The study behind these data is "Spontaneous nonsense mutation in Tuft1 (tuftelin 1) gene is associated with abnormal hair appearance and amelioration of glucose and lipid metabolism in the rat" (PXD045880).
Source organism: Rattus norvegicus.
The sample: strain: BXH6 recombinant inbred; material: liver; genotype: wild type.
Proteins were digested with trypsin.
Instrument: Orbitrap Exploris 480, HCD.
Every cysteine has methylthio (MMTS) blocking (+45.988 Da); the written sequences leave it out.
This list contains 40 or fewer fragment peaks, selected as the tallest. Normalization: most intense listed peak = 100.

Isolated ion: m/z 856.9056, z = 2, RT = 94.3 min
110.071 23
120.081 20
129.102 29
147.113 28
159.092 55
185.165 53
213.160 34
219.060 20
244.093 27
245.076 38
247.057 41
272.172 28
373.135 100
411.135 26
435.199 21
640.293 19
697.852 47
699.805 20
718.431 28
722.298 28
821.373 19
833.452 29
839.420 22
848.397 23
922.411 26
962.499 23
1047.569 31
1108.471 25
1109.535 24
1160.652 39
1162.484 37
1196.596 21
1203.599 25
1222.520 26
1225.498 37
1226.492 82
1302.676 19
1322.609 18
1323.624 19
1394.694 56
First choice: YRDPLETLSQVCDK (highly likely)
Modifications: only the fixed ones
Molecular formula: C72H117N19O25S2
Monoisotopic mass: 1711.7909 Da
Error: +3.3 ppm
Order not fixed by the main ion series: Y1-D3, P4-Q10, C12-D13
Labelled peaks:
147.113  y1
411.135  y3
435.199  b3
1203.599  b10
1302.676  b11
129.102  y1-H2O
848.397  p-NH3++